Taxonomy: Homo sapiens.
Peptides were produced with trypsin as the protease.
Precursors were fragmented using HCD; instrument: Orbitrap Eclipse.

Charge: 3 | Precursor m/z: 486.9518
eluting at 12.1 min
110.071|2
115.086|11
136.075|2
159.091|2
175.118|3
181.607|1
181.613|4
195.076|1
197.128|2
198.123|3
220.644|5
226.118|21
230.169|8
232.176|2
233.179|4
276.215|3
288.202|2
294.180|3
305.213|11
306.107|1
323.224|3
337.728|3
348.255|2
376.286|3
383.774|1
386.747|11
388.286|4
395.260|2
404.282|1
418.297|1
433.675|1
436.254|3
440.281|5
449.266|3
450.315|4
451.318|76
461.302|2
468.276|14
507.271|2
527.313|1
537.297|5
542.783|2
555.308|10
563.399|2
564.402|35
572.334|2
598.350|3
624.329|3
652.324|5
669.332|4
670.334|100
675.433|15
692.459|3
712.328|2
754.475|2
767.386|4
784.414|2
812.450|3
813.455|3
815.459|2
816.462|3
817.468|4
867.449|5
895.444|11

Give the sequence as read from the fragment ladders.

From precursor m/z 486.9518 and charge 3+, the neutral mass comes to 1457.834 Da.

We read the y series from the C-terminus, starting from water plus a proton (19.018):
y1 451.318: +432.300 = K(+304.21)
y2 564.402: +113.084 = L/I
y3 692.459: +128.057 = Q
Step from the final y ion to the whole peptide (MH+): 766.38 = a gap, left open

Take a proton (1.007) as the start and read the b series from the N-terminus:
b1 468.276: +467.269 = Y with the terminal +304.21
b2 555.308: +87.032 = S
b3 670.334: +115.026 = D
b4 767.386: +97.052 = P
b5 895.444: +128.058 = Q
From the last b ion to the whole peptide (MH+ - H2O): 545.39 = a mass that would fit K(+304.21) + L/I

The peptide assignment is [TMTpro]-YSDPQIK[TMTpro], for which the calculated mass is 1457.838 Da. The masses do not tell L from I, so that choice is not read from the ladders.

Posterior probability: 0.99
Identified fragments: {"451.318": "y1", "564.402": "y2", "692.459": "y3", "395.260": "y4++", "468.276": "b1", "555.308": "b2", "670.334": "b3", "767.386": "b4", "895.444": "b5", "675.433": "y3-NH3", "386.747": "y4-NH3++", "537.297": "b2-H2O", "652.324": "b3-H2O", "440.281": "a1", "527.313": "a2", "867.449": "a5", "198.123": "int. PQ-CO", "226.118": "int. PQ", "136.075": "imm. Y", "305.213": "tag ion"}